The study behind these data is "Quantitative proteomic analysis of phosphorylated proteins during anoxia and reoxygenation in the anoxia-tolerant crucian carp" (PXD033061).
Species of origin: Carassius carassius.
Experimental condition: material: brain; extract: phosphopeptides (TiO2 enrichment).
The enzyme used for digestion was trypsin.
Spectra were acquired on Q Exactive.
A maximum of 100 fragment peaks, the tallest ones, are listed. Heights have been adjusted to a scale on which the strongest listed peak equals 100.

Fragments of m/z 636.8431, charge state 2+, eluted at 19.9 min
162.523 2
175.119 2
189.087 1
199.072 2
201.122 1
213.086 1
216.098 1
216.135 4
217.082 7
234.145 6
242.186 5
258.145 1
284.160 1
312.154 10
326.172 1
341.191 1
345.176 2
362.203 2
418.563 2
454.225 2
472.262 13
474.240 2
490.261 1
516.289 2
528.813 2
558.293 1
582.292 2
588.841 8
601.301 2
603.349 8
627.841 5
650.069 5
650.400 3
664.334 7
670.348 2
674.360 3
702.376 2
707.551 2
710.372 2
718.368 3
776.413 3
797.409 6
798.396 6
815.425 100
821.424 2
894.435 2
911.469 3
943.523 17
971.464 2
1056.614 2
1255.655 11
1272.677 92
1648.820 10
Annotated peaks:
m/z 189.087: a2+
m/z 199.072: b2-H2O+
m/z 213.086: int. PD
m/z 216.098: int. QS
m/z 216.135: y2-H2O+
m/z 217.082: b2+
m/z 234.145: y2+
m/z 242.186: int. IK
m/z 312.154: b3-H2O+
m/z 326.172: int. PDI
m/z 345.176: y3-NH3+
m/z 362.203: y3+
m/z 472.262: y8++
m/z 490.261: y4+
m/z 528.813: y9++
m/z 582.292: int. PDIQQ
m/z 603.349: y5+
m/z 627.841: precursor-H2O++
m/z 670.348: b6+
m/z 718.368: y6+
m/z 797.409: y7-H2O+
m/z 798.396: y7-NH3+
m/z 815.425: y7+
m/z 911.469: b8+
m/z 943.523: y8+
m/z 1056.614: y9+
m/z 1272.677: precursor+
ID: DTIKPDIQQSK
Certainty: 99%
Next best: none found
Molecular formula: C54H93N15O20 | Monoisotopic mass: 1271.6721 Da | Precursor error: -0.4 ppm | Explained intensity: 79% | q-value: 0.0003 | From protein: Peroxiredoxin-1 (LOC113038621, A0A6P6IW66) | Protein positions: 182-192 | Precursor neutral mass: 1271.672 Da | Residues the ladder does not order: D1-T2, S10-K11